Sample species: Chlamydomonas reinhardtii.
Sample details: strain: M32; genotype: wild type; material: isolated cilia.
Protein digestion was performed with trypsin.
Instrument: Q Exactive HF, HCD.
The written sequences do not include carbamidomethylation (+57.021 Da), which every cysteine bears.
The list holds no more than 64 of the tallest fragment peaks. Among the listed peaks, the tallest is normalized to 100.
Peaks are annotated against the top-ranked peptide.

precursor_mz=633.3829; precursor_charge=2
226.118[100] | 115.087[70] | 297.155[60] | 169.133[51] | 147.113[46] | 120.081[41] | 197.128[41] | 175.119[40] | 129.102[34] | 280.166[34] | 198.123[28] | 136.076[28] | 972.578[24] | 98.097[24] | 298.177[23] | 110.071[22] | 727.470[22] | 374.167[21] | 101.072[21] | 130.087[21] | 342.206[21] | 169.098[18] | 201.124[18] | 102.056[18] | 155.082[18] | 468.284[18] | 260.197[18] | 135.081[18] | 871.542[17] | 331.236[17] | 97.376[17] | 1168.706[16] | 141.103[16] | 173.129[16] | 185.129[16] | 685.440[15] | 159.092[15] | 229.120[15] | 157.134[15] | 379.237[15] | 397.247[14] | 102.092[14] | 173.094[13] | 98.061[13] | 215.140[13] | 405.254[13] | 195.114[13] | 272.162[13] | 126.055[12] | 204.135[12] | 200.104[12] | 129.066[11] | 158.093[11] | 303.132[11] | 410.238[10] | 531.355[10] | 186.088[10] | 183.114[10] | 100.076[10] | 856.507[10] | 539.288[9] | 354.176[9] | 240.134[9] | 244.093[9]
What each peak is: y1+ = 147.113; y2+ = 260.197; y3+ = 331.236; y5+ = 531.355; y7+ = 727.470; y8+ = 856.507; y11+ = 1168.706; b2+ = 226.118; b3+ = 297.155; b4+ = 410.238; b5+ = 539.288; y1-H2O+ = 129.102; y1-NH3+ = 130.087; a2+ = 198.123; internal TVA = 272.162; internal PVT-H2O = 280.166; internal PVT = 298.177; internal PVTV = 397.247; internal PVTVA = 468.284; imm(Q) = 101.072; imm(E) = 102.056
Hits:
1. PQAIEPVTVAIK, 99%
Elemental formula: C58H100N14O17
Theoretical neutral mass: 1264.7391 Da
Precursor error: +9.6 ppm
Cleavages seen: 9 of 11
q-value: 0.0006
Observed mass: 1264.751 Da
Residues whose order the peaks leave open: P6-V7, T8-V9